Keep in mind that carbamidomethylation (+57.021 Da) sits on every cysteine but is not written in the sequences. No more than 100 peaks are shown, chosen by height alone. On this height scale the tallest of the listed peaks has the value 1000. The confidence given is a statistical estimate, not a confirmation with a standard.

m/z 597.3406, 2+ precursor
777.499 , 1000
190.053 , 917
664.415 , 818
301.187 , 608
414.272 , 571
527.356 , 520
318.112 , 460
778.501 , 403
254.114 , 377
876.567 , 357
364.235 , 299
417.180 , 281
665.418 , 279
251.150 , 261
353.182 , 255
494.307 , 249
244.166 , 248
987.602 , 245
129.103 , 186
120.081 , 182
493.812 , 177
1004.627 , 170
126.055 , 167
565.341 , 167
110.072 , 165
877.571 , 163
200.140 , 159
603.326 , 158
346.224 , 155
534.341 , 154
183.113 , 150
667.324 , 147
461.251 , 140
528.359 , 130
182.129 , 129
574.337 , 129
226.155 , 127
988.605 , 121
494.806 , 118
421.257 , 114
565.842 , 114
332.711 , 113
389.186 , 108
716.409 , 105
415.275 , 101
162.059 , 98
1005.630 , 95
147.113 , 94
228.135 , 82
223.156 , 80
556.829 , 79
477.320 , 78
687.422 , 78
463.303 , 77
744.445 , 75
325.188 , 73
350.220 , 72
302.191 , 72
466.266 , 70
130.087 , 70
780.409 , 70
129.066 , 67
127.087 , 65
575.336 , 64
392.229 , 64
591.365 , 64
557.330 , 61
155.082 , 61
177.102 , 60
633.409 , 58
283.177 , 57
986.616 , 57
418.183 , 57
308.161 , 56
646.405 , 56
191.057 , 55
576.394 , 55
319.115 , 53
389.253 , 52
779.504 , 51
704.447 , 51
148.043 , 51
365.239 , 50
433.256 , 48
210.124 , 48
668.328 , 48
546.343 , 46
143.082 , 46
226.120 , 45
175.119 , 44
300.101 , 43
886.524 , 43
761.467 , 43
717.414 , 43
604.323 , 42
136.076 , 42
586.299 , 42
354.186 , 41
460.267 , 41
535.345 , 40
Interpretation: [Acetyl]-M[Oxidation]QVLHLLGPK - 99%
Modifications: acetylation on the N-terminus and oxidation on M1; Theoretical neutral mass: 1192.6638 Da; Cleavages seen: 9 of 9; Protein: Glutamine--tRNA ligase (QARS1, P47897); Organism: Homo sapiens; Order taken from the database: none
Fragment annotation: 147.113 y1, 244.166 y2, 301.187 y3, 414.272 y4, 527.356 y5, 664.415 y6, 332.711 y6^2, 777.499 y7, 389.253 y7^2, 876.567 y8, 1004.627 y9, 190.053 b1, 318.112 b2, 417.180 b3, 667.324 b5, 780.409 b6, 129.103 y1-18, 130.087 y1-17, 226.155 y2-18, 283.177 y3-18, 987.602 y9-17, 494.307 y9-17^2, 254.114 b2-64, 300.101 b2-18, 353.182 b3-64, 466.266 b4-64, 603.326 b5-64, 716.409 b6-64, 162.059 a1, 389.186 a3, 565.341 p-64^2, 127.087 internal GP-28, 155.082 internal GP, 200.140 internal QV-28, 223.156 internal LH-28, 228.135 internal QV, 251.150 internal LH, 350.220 internal VLH, 364.235 internal LHL, 421.257 internal HLLG, 463.303 internal VLHL, 477.320 internal LHLL, 110.072 imm H, 191.057 b1+i, 302.191 y3+i, 319.115 b2+i, 354.186 b3-64+i, 365.239 internal LHL+i, 415.275 y4+i, 418.183 b3+i, 494.806 y9-17^2+i, 528.359 y5+i, 565.842 p-64^2+i, 665.418 y6+i, 668.328 b5+i, 717.414 b6-64+i, 778.501 y7+i, 779.504 y7+2i, 877.571 y8+i, 988.605 y9-17+i, 1005.630 y9+i

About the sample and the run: Biological source: Homo sapiens. Fragmentation by HCD.